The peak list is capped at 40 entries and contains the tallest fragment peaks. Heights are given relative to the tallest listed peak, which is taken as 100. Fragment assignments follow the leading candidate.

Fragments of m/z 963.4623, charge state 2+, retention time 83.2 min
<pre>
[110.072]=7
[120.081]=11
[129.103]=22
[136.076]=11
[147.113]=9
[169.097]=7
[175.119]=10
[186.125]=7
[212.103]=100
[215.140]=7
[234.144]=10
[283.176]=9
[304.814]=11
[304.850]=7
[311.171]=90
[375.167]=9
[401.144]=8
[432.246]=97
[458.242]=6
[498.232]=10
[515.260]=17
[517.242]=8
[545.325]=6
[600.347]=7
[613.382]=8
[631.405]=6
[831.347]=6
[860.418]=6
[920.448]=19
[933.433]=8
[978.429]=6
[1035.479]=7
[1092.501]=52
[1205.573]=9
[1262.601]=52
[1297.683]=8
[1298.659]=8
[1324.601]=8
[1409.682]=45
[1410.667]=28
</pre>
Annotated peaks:
120.081 → imm. F
129.103 → y1-H2O
136.076 → imm. Y
147.113 → y1
212.103 → internal PN
234.144 → y2
311.171 → internal PNV
401.144 → b3-NH3
432.246 → y4
458.242 → internal PNVF
515.260 → internal PNVFG
517.242 → b4
545.325 → y5
860.418 → y16^2
920.448 → y8
1035.479 → y9
1092.501 → y10
1205.573 → y11
1262.601 → y12
1409.682 → y13
Call: [+43.0058]-YPNVFGIGDC[+57.0215]TNLPTSK
Certainty: 0.90
Modified residues: carbamylation on the N-terminus and carbamidomethylation on C10
Chemical formula: C84H128N22O28S
Monoisotopic mass: 1924.8989 Da
Mass error: +5.8 ppm
Explained intensity: 77%

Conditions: Taxon: Homo sapiens. Sample details: material: liver tissue; method: LC-MS/MS, Q Exactive HF. The sample was digested using trypsin. Fragment ions were generated by HCD.